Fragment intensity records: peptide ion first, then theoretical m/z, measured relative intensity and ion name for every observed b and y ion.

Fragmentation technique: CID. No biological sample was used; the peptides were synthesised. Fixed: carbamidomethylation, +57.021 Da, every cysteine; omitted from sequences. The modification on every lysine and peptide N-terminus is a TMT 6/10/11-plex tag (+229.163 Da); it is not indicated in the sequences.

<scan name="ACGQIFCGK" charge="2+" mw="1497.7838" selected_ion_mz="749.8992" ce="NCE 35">
<mass>301.207 370.702 376.276 433.297 461.238 491.273 518.259 519.784 593.328 599.799 646.318 740.396 759.402 853.480 906.471 981.539 1038.560 1066.501 1123.523 1198.591</mass>
<h>10 2 17 27 8 1 12 1 32 7 45 100 19 21 18 10 28 13 6 24</h>
<label>"b1" "y4++" "y1" "y2" "b2" "y6++" "b3" "y7++" "y3" "y8++" "b4" "y4" "b5" "y5" "b6" "y6" "y7" "b7" "b8" "y8"</label>
</scan>

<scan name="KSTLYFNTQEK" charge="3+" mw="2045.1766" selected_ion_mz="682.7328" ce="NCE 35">
<mass>294.218 317.192 337.734 367.716 376.276 388.258 424.737 444.800 498.272 505.318 526.331 587.428 599.865 633.377 656.887 674.460 707.411 734.425 771.440 775.508 835.961 848.468 888.592 995.536 1051.655 1158.599 1198.724 1312.767 1413.814</mass>
<h>4 1 1 6 35 19 1 35 1 54 94 4 78 40 100 10 46 35 39 7 14 38 11 17 11 10 8 3 3</h>
<label>"b1++" "y3++" "b2++" "y4++" "y1" "b3++" "y5++" "b4++" "y6++" "y2" "b5++" "b1" "b6++" "y3" "b7++" "b2" "b8++" "y4" "b9++" "b3" "b10++" "y5" "b4" "y6" "b5" "y7" "b6" "b7" "b8"</label>
</scan>

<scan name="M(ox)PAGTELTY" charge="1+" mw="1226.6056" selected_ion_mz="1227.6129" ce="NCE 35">
<mass>377.206 474.258 545.295 602.317 703.365 832.407 851.415 945.491 1046.539</mass>
<h>11 1 8 4 10 41 100 64 77</h>
<label>"b1" "b2" "b3" "b4" "b5" "b6" "y8" "b7" "b8"</label>
</scan>

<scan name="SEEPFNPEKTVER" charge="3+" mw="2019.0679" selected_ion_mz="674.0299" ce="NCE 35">
<mass>304.162 317.202 403.230 431.271 446.245 495.793 504.278 544.319 575.287 601.341 723.401 758.906 787.922 809.430 819.409 852.444 858.964 861.536 923.485 933.452 990.578 1030.504 1087.631 1159.547 1201.674 1445.795</mass>
<h>3 3 2 21 16 5 8 38 44 11 38 14 21 9 9 4 15 3 100 70 2 2 9 5 2 1</h>
<label>"y2" "b1" "y3" "y5++" "b2" "y6++" "y4" "y7++" "b3" "y8++" "y10++" "b9++" "y11++" "b10++" "b5" "y12++" "b11++" "y5" "b12++" "b6" "y6" "b7" "y7" "b8" "y8" "y10"</label>
</scan>

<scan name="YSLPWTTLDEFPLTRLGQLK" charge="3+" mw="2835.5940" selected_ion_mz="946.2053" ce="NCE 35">
<mass>376.276 393.234 394.266 472.316 480.266 489.360 522.840 579.382 593.350 617.418 627.908 674.440 690.402 701.443 765.964 787.524 823.477 876.482 880.019 930.543 977.529 981.067 1025.546 1044.673 1074.107 1078.577 1082.088 1110.599 1122.633 1157.757 1174.628 1179.175 1191.661 1222.691 1231.170 1254.810 1306.688 1401.878 1435.731 1530.921 1582.799 1645.948 1759.031 1860.079 1961.127</mass>
<h>13 15 2 1 32 7 3 1 43 5 18 9 3 82 81 12 9 14 9 13 8 11 4 4 5 5 3 4 100 3 12 21 4 45 16 25 42 6 22 7 8 7 1 1 2</h>
<label>"y1" "b1" "y5++" "y6++" "b2" "y2" "y7++" "y8++" "b3" "y3" "y9++" "y4" "b4" "y10++" "y11++" "y5" "y12++" "b5" "y13++" "y14++" "b6" "y15++" "b15++" "y7" "y16++" "b7" "b16++" "b17++" "y17++" "y8" "b18++" "y18++" "b8" "y19++" "b19++" "y9" "b9" "y10" "b10" "y11" "b11" "y12" "y13" "y14" "y15"</label>
</scan>